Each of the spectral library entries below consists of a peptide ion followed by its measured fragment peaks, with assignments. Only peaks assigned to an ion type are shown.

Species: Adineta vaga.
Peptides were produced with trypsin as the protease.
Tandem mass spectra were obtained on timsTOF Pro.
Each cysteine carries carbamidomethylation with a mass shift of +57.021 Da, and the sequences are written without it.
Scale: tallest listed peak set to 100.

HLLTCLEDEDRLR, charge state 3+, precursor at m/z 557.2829
223.160 8 a_2
251.152 3 b_2
444.306 7 y_3
551.280 10 precursor-H2O 3+
603.275 4 y_9 2+
653.810 22 y_10 2+
688.370 11 y_5
785.389 4 y_6-H2O
803.406 4 y_6
915.419 11 y_7-NH3
1028.488 4 y_8-NH3
1045.538 6 y_8
1419.695 100 y_11
1514.755 7 y_12-H2O
1532.776 58 y_12
1669.838 79 precursor
Match confidence: 0.99

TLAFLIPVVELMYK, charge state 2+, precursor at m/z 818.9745
215.140 3 b_2
286.177 12 b_3
332.197 8 LAF internal
405.251 5 a_4
415.235 7 b_4-H2O
425.239 4 PVVE internal
433.245 16 b_4
445.283 5 LAFL internal
518.334 9 a_5
528.318 16 b_5-H2O
538.325 9 PVVEL internal
546.329 23 b_5
554.301 4 y_4
631.418 5 a_6
641.404 8 b_6-H2O
659.414 9 b_6
669.364 7 PVVELM internal
683.344 5 y_5
782.412 4 y_6
881.485 2 y_7
978.533 100 y_8
1091.617 21 y_9
1204.701 13 y_10
1351.773 2 y_11
1352.771 4 y_11 iso1
1422.810 5 y_12
Match confidence: 0.99